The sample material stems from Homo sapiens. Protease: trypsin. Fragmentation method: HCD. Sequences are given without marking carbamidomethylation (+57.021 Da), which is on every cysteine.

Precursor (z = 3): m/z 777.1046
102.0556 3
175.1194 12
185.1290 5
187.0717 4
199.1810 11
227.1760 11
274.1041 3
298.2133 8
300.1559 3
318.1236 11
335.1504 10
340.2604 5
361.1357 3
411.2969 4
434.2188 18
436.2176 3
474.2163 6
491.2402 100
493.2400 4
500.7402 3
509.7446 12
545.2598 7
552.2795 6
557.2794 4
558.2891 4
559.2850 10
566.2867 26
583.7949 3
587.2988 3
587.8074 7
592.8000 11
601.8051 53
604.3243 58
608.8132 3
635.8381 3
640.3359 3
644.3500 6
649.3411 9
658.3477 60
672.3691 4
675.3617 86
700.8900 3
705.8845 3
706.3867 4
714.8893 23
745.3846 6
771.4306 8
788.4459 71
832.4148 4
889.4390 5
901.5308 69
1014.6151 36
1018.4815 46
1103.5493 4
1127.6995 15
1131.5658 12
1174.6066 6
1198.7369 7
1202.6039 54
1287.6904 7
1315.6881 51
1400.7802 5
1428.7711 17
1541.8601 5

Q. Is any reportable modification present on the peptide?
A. No, none.

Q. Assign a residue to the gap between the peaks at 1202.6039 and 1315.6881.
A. For a gap of 113.0842, the match is leucine or isoleucine (L/I), with residue mass 113.0841.

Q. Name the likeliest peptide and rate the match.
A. SRLSDVSSGELALIILALGVCR - 99%

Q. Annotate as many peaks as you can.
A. 491.2402 is y4; 675.3617 is y6; 788.4459 is y7; 901.5308 is y8; 658.3477 is b6; 604.3243 is y5; 1202.6039 is b12; 601.8051 is b12 2+; 1315.6881 is b13; 1018.4815 is b10; 1014.6151 is y9; 566.2867 is b11 2+; 714.8893 is b14 2+; 434.2188 is y3; 1428.7711 is b14; 1127.6995 is y10; 175.1194 is y1; 1131.5658 is b11; 509.7446 is b10 2+; 199.1810 is int(LI-CO); 318.1236 is y2-NH3; 592.8000 is b12-H2O 2+; 227.1760 is int(LI); 335.1504 is y2; 559.2850 is b5; 649.3411 is b13-H2O 2+; 771.4306 is b15 2+; 298.2133 is int(LAL); 1287.6904 is a13; 1198.7369 is y11; 745.3846 is b7; 1174.6066 is a12; 474.2163 is y4-NH3; 185.1290 is int(LA); 889.4390 is b9; 1400.7802 is a14; 1541.8601 is b15; 340.2604 is int(LII); 832.4148 is b8; 411.2969 is int(LALI); 557.2794 is b11-H2O 2+; 706.3867 is b14-H2O 2+ isotope; 187.0717 is int(GE); 274.1041 is int(SGE); 587.2988 is y5-NH3; 640.3359 is b6-H2O; 102.0556 is immonium E; 500.7402 is b10-H2O 2+; 300.1559 is int(GEL); 361.1357 is int(SSGE); 705.8845 is b14-H2O 2+; 436.2176 is b9-H2O 2+

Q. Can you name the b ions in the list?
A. b5, b6, b7, b8, b9, b10, b11, b12, b13, b14 and b15.

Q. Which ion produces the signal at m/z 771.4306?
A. m/z 771.4306, ion b15 2+, the first 15 residues (SRLSDVSSGELALII), charge 2+.

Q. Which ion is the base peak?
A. That's y4 at m/z 491.2402, in other words the last 4 residues (GVCR), charge 1+.

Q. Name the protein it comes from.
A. Transcobalamin-1 (TCN1, P20061), residues 85 to 106.